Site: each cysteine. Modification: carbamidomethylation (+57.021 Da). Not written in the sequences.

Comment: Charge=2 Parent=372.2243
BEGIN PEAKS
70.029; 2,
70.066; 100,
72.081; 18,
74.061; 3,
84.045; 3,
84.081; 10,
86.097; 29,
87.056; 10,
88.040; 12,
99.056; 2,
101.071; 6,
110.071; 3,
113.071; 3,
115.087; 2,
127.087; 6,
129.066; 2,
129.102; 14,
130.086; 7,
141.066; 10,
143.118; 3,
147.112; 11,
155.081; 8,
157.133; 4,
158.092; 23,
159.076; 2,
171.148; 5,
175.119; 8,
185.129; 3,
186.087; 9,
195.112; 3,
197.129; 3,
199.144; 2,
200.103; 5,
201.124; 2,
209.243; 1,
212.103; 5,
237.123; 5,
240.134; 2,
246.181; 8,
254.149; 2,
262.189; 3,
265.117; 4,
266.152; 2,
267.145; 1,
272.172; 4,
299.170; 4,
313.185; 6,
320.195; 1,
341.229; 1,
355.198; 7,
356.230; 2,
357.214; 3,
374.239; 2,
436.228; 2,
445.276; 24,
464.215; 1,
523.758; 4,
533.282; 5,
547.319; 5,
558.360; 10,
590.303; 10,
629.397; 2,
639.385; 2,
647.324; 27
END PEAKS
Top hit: NALAQVK - firm, 99%
Error: +0.4 ppm
Explained intensity: 41%
Source protein: Thioredoxin (RAM_08135, A0A9R0NT37)
Measured neutral mass: 742.434 Da
Order taken from the database: none
Peak identities: 147.112 = y1 +K, 246.181 = y2 +V, 374.239 = y3 +Q, 445.276 = y4 +A, 558.360 = y5 +L, 629.397 = y6 +A, 186.087 = b2 +NA, 299.170 = b3 +L, 129.102 = y1-H2O, 130.086 = y1-NH3, 356.230 = y3-H2O, 357.214 = y3-NH3, 87.056 = a1, 158.092 = a2, 313.185 = internal-LAQ, 72.081 = Imm-V, 84.045 = Imm-Q-NH3, 84.081 = Imm-K-NH3, 86.097 = Imm-L/I, 101.071 = Imm-Q

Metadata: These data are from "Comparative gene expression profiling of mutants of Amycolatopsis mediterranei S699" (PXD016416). Sample: Amycolatopsis mediterranei S699. Experimental condition: material: cells. Protein cleavage by trypsin. Acquisition instrument: Q Exactive.